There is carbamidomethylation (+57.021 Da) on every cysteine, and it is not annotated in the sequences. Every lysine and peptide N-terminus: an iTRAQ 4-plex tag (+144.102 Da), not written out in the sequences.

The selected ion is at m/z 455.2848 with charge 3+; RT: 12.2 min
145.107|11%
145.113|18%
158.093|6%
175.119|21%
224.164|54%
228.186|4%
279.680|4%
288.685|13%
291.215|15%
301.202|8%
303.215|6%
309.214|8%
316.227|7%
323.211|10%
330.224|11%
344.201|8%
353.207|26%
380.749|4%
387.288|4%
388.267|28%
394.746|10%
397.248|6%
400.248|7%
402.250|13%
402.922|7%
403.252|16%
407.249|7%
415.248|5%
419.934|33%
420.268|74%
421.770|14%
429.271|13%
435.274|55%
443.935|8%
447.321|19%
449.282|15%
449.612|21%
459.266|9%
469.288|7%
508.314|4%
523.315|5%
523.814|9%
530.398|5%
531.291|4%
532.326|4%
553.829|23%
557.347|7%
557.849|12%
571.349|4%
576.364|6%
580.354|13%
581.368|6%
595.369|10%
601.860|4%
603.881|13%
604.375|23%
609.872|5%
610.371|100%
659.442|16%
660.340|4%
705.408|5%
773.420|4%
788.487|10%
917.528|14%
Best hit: IKEEEKR - 90%
Modified residues: only the fixed ones
Chemical formula: C51[13C]9H106N15[15N]3O17
Monoisotopic mass: 1362.8196 Da
Matched intensity: 34%
Order not fixed by the main ion series: none
Ions assigned:
- y1, 175.119
- y2, 447.321
- y2^2, 224.164
- y3, 576.364
- y3^2, 288.685
- y4, 705.408
- y4^2, 353.207
- y6^2, 553.829
- b2, 530.398
- b3, 659.442
- b3^2, 330.224
- b4, 788.487
- b4^2, 394.746
- b5, 917.528
- b5^2, 459.266
- b6^2, 595.369
- y1-17, 158.093
- y3-18^2, 279.680
- y4-18^2, 344.201
- precursor-18^3, 449.282
- precursor-17^3, 449.612
- int. KEE, 531.291
- int. KEEE, 660.340

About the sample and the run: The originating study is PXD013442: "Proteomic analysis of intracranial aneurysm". The sample analysed here came from Homo sapiens. Sample details: material: brain vessel tissue; groups in itraq mix: control and three intracranial aneurysm subgroups (pooled). Protease for the digest: trypsin. Precursors were fragmented using HCD; instrument: LTQ Orbitrap.